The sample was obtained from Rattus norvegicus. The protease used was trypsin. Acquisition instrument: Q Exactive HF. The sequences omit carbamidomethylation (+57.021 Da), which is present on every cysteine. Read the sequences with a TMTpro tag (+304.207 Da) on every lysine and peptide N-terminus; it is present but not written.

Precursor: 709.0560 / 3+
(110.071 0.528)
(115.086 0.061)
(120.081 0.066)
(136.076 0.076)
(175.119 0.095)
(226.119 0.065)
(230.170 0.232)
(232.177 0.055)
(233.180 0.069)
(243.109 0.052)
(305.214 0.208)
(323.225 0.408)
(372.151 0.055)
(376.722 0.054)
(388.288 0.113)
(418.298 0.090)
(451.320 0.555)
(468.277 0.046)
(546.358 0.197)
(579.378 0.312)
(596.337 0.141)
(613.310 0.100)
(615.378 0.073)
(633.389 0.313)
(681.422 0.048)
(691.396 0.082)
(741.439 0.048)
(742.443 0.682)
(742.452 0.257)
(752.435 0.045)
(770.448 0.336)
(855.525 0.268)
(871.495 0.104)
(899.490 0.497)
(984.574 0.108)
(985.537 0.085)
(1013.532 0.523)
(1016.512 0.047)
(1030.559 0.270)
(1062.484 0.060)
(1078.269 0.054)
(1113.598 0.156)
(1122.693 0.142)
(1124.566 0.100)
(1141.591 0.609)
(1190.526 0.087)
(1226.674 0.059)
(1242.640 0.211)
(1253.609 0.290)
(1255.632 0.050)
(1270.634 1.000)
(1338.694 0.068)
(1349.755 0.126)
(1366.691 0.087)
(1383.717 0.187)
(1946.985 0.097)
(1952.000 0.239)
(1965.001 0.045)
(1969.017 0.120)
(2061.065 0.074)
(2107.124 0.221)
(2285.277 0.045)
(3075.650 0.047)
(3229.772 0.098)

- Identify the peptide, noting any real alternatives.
  LQSHENQEIYQK, probability 0.99

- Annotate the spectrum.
    1270.634 b8
  742.443 y3
  1141.591 b7
  451.320 y1
  110.071 imm. H
  1013.532 b6
  899.490 b5
  770.448 b4
  633.389 b3
  579.378 y2
  1253.609 b8-NH3
  855.525 y4
  742.452 a4
  1242.640 a8
  305.214 cleaved tag
  546.358 b2
  1383.717 b9
  1113.598 a7
  984.574 y5
  871.495 a5
  1124.566 b7-NH3
  418.298 b1
  1366.691 b9-NH3
  985.537 a6
  136.076 imm. Y
  615.378 b3-H2O
  1338.694 y8-NH3
  1226.674 y7
  372.151 int. ENQ
  376.722 b4-H2O(2+)
  243.109 int. NQ
  752.435 b4-H2O

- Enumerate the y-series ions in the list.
  y1, y2, y3, y4, y5 and y7.

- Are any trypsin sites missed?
  None present.

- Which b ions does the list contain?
  b1, b2, b3, b4, b5, b6, b7, b8 and b9.